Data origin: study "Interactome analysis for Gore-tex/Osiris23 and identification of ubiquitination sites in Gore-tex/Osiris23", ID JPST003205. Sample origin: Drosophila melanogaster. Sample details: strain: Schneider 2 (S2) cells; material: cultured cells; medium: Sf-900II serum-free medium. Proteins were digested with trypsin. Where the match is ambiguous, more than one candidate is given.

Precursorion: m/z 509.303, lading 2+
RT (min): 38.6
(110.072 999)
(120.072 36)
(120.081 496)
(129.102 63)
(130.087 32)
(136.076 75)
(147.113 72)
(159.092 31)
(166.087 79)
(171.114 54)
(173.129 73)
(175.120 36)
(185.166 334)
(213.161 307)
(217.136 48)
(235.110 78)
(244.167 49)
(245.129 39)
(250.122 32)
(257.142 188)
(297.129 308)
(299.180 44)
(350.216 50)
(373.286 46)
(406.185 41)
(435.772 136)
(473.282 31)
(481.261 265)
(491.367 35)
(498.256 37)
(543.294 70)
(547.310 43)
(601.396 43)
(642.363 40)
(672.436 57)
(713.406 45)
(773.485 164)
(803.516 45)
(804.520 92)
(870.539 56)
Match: FPTAIDILK
Assignment confidence: confident
Theoretical neutral mass: 1016.5906 Da
Bonds covered: 6 of 8
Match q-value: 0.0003
Source protein: DNA topoisomerase 2 (Top2, P15348)
Observed mass: 1016.591 Da
Peak annotations:
* 147.113 = y1
* 373.286 = y3
* 601.396 = y5
* 672.436 = y6
* 773.485 = y7
* 870.539 = y8
* 435.772 = y8²⁺
* 245.129 = b2
* 129.102 = y1-H2O
* 130.087 = y1-NH3
* 217.136 = a2
* 120.081 = imm. F